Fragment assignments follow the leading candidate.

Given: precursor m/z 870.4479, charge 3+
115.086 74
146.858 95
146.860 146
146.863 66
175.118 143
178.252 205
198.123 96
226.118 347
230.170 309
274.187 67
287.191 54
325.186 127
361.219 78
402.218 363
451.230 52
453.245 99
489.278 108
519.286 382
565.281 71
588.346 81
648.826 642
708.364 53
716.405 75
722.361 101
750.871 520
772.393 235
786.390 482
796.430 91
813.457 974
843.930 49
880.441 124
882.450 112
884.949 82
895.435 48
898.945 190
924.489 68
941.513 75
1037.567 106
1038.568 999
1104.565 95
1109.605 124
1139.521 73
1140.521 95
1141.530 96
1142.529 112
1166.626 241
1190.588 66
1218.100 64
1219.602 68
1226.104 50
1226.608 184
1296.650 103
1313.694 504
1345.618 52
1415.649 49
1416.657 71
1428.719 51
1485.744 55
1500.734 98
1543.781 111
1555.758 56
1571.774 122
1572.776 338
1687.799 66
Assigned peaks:
m/z 175.118: y1
m/z 274.187: y2
m/z 361.219: y3
m/z 489.278: y4
m/z 588.346: y5
m/z 716.405: y6
m/z 813.457: y7
m/z 941.513: y8
m/z 1038.568: y9
m/z 1109.605: y10
m/z 1166.626: y11
m/z 1313.694: y12
m/z 1428.719: y13
m/z 1485.744: y14
m/z 1572.776: y15
m/z 1687.799: y16
m/z 1104.565: y18^2
m/z 287.191: b1
m/z 402.218: b2
m/z 565.281: b3
m/z 1037.567: b5
m/z 519.286: b5^2
m/z 1296.650: b8
m/z 648.826: b8^2
m/z 722.361: b9^2
m/z 1500.734: b10
m/z 750.871: b10^2
m/z 1571.774: b11
m/z 786.390: b11^2
m/z 898.945: b13^2
m/z 796.430: y7-NH3
m/z 924.489: y8-NH3
m/z 1555.758: y15-NH3
m/z 1543.781: a11
m/z 198.123: int PQ-CO
m/z 226.118: int PQ
m/z 325.186: int PQV
m/z 451.230: int PQPQ
m/z 453.245: int QPQV
m/z 230.170: tag ion
Top hit: (tmt)-GDYK(tmt)DSGDFGAPQPQVQSVR (confident, 99%)
Modifications: a TMT 6/10/11-plex tag on the N-terminus and a TMT 6/10/11-plex tag on K4
Theoretical neutral mass: 2608.3287 Da
Error: -2.6 ppm
Intensity explained: 79%
Backbone bonds with an ion: 19 of 19
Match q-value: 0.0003
Protein's organism: Bos taurus

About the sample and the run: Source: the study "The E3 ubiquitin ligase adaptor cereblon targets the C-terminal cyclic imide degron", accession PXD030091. Species in the dataset: Homo sapiens and Bos taurus. Recorded for this sample: material: eye lens; extract: tryptic peptides, high-pH reversed-phase fraction; fraction: 4. The digestion used trypsin. The spectra come from Orbitrap Fusion Lumos, and fragmentation was by HCD.